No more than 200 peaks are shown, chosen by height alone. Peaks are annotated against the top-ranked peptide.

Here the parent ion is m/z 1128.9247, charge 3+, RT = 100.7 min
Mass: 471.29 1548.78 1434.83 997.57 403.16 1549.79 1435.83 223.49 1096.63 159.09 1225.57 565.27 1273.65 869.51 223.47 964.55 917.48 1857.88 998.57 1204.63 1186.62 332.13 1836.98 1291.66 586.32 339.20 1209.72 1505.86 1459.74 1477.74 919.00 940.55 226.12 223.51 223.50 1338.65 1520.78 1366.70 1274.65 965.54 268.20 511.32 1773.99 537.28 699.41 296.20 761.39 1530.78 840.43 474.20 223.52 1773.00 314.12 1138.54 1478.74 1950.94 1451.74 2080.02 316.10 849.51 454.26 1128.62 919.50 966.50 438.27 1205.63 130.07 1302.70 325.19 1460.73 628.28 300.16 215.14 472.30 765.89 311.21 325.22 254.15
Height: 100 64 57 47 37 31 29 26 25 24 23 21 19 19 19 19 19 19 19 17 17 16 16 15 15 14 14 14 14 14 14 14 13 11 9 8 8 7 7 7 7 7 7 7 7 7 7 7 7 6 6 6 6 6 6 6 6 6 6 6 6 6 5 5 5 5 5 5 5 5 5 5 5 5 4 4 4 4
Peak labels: 159.09 (W immonium) | 226.12 (APG internal) | 254.15 (PVG internal) | 314.12 (PSM(+15.99)-H2O internal) | 325.19 (PVQ internal) | 332.13 (PSM(+15.99) internal) | 339.20 (PGAL internal) | 403.16 (APSM(+15.99) internal) | 438.27 (PGALV internal) | 454.26 (y4-NH3) | 471.29 (y4) | 472.30 (y4 M+1) | 537.28 (a5) | 565.27 (b5) | 586.32 (y5) | 699.41 (y6) | 761.39 (b7) | 765.89 (b15-H2O^2) | 869.51 (y8) | 917.48 (b9) | 919.00 (y19^2) | 919.50 (y19^2 M+1) | 940.55 (y9) | 997.57 (y10) | 998.57 (y10 M+1) | 1096.63 (y11) | 1186.62 (b12-H2O) | 1204.63 (b12) | 1205.63 (b12 M+1) | 1209.72 (y12) | 1273.65 (b13-H2O) | 1274.65 (b13-H2O M+1) | 1291.66 (b13) | 1434.83 (y15) | 1435.83 (y15 M+1) | 1459.74 (b14-H2O) | 1460.73 (b14-H2O M+1) | 1477.74 (b14) | 1478.74 (b14 M+1) | 1505.86 (y16) | 1520.78 (a15) | 1530.78 (b15-H2O) | 1548.78 (b15) | 1549.79 (b15 M+1) | 1773.00 (y19-CH4SO) | 1773.99 (y19-CH4SO M+1) | 1836.98 (y19) | 1950.94 (b19)
Proposed peptides:
1. IDQAHPVGVTSVSWAPSM(+15.99)APGALVGAGLLDPVQK | 99%
Modified residues: oxidation on M18
Calculated monoisotopic mass: 3383.7548 Da
Precursor mass error: -0.7 ppm
Matched intensity: 76%
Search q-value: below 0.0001
Stretches of unproven order: I1-H5, P6-V7, G8-V9, T10-V12, P16-M18, P20-A22, G27-L28, P31-K34

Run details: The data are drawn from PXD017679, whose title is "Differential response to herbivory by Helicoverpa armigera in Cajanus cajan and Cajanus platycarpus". The sample was sourced from Cajanus cajan. The sample: material: leaf. Digestion of the proteins employed trypsin. MS used: Q Exactive HF.